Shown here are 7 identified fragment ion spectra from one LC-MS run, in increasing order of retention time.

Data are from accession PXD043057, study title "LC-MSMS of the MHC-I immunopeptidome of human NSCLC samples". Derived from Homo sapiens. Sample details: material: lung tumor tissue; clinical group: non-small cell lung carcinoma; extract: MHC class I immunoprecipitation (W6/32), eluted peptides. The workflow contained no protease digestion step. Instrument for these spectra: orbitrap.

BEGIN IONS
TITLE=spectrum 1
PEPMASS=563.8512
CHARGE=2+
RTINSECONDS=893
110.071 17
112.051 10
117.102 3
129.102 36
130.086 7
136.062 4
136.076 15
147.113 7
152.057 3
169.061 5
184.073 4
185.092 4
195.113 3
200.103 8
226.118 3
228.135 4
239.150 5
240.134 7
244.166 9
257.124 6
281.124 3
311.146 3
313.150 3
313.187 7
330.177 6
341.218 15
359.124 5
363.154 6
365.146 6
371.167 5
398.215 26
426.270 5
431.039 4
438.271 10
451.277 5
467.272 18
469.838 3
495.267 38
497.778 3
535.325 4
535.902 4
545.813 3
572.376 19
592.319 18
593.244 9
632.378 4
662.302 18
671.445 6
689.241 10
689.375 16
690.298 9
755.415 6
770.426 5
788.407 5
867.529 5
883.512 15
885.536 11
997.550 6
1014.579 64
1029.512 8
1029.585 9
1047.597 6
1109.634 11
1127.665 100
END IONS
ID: AQQKVPSKLK, probability 0.90
Precursor error: +0.8 ppm
Bond coverage: 4 of 9
Species: Homo sapiens
Residues the ladder does not order: A1-Q2, Q3-K4, P6-L9
Annotation:
  129.102 y1-H2O
  130.086 y1-NH3
  147.113 y1
  200.103 b2
  572.376 y5
  671.445 y6

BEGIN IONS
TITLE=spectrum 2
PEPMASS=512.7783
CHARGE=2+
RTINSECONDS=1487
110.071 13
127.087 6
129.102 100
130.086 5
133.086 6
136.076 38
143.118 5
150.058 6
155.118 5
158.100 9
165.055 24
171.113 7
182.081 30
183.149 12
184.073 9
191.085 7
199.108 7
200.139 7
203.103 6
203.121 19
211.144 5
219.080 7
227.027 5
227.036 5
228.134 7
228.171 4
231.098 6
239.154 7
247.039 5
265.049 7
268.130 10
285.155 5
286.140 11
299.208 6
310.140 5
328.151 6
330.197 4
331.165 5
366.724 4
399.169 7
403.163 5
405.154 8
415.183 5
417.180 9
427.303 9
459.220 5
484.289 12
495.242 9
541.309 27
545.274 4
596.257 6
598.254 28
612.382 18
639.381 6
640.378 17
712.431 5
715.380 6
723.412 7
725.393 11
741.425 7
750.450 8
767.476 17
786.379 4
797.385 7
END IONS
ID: KVAKPTSMY, probability 0.99
Precursor error: -0.2 ppm
Bond coverage: 5 of 8
Species: Homo sapiens
Residues the ladder does not order: K1-V2, P5-S7
Annotation:
  136.076 imm(Y)
  182.081 y1
  211.144 b2-NH3
  228.171 b2
  299.208 b3
  427.303 b4
  598.254 y5
  712.431 b7
  797.385 y7

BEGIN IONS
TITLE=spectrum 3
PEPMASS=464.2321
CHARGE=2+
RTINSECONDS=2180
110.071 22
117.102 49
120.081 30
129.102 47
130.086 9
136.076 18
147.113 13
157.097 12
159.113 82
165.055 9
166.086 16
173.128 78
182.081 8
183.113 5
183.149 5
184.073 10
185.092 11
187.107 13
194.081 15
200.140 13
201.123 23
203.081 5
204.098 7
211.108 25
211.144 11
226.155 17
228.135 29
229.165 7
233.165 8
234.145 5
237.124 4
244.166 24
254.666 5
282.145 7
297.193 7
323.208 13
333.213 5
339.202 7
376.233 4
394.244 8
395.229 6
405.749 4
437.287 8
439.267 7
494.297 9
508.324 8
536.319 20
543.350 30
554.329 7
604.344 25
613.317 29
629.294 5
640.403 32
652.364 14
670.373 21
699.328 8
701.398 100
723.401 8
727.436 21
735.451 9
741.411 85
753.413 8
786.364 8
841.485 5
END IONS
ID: VQAASFGTF, probability 0.90
Precursor error: -0.1 ppm
Bond coverage: 3 of 8
Species: Homo sapiens
Residues the ladder does not order: V1-Q2, A4-T8
Annotation:
  120.081 imm(F)
  166.086 y1
  200.140 a2
  211.108 b2-NH3
  228.135 b2
  282.145 b3-NH3
  629.294 y6

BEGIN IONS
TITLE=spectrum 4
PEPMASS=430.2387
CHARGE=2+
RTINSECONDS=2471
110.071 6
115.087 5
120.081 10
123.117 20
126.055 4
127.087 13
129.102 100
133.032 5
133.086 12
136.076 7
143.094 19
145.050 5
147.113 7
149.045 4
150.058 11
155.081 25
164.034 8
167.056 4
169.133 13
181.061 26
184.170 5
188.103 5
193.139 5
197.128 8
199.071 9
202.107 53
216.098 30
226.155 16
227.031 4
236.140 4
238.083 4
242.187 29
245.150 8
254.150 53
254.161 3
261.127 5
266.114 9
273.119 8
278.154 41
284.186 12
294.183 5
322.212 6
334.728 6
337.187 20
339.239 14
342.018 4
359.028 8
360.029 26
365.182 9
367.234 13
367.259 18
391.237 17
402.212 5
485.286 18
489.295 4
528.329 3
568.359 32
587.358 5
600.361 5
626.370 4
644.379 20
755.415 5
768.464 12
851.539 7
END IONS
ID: SQGPVLKM, probability 0.99
Precursor error: -0.6 ppm
Bond coverage: 5 of 7
Species: Homo sapiens
Residues the ladder does not order: S1-Q2, P4-V5
Annotation:
  150.058 y1
  188.103 a2
  199.071 b2-NH3
  216.098 b2
  261.127 y2-NH3
  273.119 b3
  278.154 y2
  294.183 y5 2+
  391.237 y3
  587.358 y5
  644.379 y6
  755.415 y7-NH3

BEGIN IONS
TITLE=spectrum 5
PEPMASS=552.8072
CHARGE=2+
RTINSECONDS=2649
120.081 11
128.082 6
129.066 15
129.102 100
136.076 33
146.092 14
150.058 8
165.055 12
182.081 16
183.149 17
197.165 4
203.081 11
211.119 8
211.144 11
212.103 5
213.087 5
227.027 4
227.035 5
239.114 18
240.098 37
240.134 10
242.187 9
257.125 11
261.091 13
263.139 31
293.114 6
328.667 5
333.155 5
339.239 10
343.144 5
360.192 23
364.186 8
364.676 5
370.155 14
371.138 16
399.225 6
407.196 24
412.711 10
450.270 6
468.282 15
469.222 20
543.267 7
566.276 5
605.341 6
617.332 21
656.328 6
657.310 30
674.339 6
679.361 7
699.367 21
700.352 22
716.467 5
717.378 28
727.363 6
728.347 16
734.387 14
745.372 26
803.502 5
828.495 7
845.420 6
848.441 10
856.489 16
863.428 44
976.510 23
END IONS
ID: KLEELSRVM, probability 0.90
Precursor error: -0.9 ppm
Bond coverage: 6 of 8
Species: Homo sapiens
Residues the ladder does not order: L5-R7
Annotation:
  150.058 y1
  242.187 b2
  605.341 y5
  734.387 y6
  828.495 a7
  845.420 y7-H2O
  856.489 b7
  863.428 y7
  976.510 y8
Probable co-eluting peptide: QQFRNAPPF, charge 2, m/z 552.78; its peaks: b2 257.125, y2 263.139, y3 360.192, b5 674.339, b6 745.372, y7 848.441

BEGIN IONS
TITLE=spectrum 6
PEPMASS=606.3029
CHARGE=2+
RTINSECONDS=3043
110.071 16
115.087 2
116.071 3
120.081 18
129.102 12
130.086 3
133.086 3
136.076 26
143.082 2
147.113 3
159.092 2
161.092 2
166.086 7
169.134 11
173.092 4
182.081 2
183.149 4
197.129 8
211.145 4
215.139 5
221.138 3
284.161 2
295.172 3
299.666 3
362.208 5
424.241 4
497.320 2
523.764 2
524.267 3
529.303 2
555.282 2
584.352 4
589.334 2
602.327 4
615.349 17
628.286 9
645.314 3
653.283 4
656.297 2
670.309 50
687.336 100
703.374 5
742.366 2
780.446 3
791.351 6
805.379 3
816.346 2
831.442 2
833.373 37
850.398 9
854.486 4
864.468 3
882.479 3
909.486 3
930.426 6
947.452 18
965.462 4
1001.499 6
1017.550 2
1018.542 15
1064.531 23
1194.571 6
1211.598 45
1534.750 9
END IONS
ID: RQRMDYPVF, probability 0.99
Precursor error: -0.4 ppm
Bond coverage: 4 of 8
Species: Homo sapiens
Residues the ladder does not order: R1-D5
Annotation:
  120.081 imm(F)
  136.076 imm(Y)
  166.086 y1
  169.134 int(PV-CO)
  197.129 int(PV)
  362.208 y3
  424.241 b3-NH3
  523.764 b8 2+
  524.267 b8 2+ isotope
  555.282 b4-NH3
  670.309 b5-NH3
  687.336 b5
  833.373 b6-NH3
  850.398 b6
  930.426 b7-NH3
  947.452 b7
  1211.598 parent

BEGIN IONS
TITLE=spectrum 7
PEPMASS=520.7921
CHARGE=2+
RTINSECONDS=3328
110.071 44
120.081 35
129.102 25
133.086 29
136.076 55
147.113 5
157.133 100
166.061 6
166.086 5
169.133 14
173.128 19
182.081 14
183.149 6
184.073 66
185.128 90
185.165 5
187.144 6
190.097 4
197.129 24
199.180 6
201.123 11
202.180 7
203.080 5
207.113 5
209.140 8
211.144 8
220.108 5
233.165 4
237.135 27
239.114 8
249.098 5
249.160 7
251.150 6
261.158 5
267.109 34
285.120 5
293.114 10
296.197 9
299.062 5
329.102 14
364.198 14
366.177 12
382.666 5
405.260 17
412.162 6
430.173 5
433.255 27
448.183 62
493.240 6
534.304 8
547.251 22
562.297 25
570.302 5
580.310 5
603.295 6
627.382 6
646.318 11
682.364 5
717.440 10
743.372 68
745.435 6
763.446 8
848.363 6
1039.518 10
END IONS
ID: ALLPVVHEY, probability 0.99
Precursor error: -0.6 ppm
Bond coverage: 6 of 8
Species: Homo sapiens
Residues the ladder does not order: A1-L2, H7-E8
Annotation:
  110.071 imm(H)
  136.076 imm(Y)
  157.133 a2
  169.133 int(PV-CO)
  182.081 y1
  183.149 int(LP-CO)
  185.128 b2
  197.129 int(PV)
  209.140 int(VH-CO)
  211.144 int(LP)
  237.135 int(VH)
  239.114 int(HE-CO)
  249.098 int(HE-H2O)
  267.109 int(HE)
  293.114 y2-H2O
  296.197 int(PVV)
  366.177 int(VHE)
  430.173 y3-H2O
  433.255 int(PVVH)
  448.183 y3
  547.251 y4
  562.297 int(PVVHE)
  646.318 y5
  743.372 y6